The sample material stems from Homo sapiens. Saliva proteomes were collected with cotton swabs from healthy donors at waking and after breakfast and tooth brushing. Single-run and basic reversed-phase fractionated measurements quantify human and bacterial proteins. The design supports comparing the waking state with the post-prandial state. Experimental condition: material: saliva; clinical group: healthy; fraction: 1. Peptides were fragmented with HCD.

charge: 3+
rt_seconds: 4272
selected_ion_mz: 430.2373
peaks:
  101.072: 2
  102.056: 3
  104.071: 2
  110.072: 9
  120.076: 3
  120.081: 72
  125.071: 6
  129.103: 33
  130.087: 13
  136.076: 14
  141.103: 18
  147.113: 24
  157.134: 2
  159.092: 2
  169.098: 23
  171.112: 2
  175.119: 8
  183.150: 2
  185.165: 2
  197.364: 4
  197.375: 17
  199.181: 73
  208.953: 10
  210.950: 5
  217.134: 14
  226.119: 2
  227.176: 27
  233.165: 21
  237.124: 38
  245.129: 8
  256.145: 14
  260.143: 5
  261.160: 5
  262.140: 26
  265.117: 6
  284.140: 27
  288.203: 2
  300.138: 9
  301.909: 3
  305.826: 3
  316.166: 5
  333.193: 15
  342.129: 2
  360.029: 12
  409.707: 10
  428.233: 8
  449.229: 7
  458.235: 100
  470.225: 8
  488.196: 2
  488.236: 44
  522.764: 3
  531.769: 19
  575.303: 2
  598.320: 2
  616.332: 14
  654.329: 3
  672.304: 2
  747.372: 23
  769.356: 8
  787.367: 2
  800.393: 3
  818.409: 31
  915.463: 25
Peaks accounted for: y1 +K = 147.113 | y2 +D = 262.140 | y4 +PE = 488.236 | y5 +K = 616.332 | y6 +M = 747.372 | y7 +A = 818.409 | y7^2+ = 409.707 | y8 +P = 915.463 | y8^2+ = 458.235 | y8^3+ = 305.826 | y9^2+ +F = 531.769 | b2 +LL = 227.176 | y1-H2O = 129.103 | y1-NH3 = 130.087 | y4-H2O = 470.225 | y5-H2O = 598.320 | y7-H2O = 800.393 | y8-H2O^2+ = 449.229 | y9-H2O^2+ = 522.764 | a2 = 199.181 | internal PA-CO = 141.103 | internal PA = 169.098 | internal FP-CO = 217.134 | internal LF-CO = 233.165 | internal FP = 245.129 | internal MK = 260.143 | internal LF = 261.160 | internal PAM = 300.138 | internal FPA = 316.166 | internal PED = 342.129 | internal PAMK = 428.233 | internal PAMKPE = 654.329 | imm E = 102.056 | imm F = 120.081
Best match: LLFPAMKPEDK (almost certain, 99%)
Mass error: +0.3 ppm; From protein: Lysine--tRNA ligase (KARS1, Q15046); Position in protein: 568-578; Protein's organism: Homo sapiens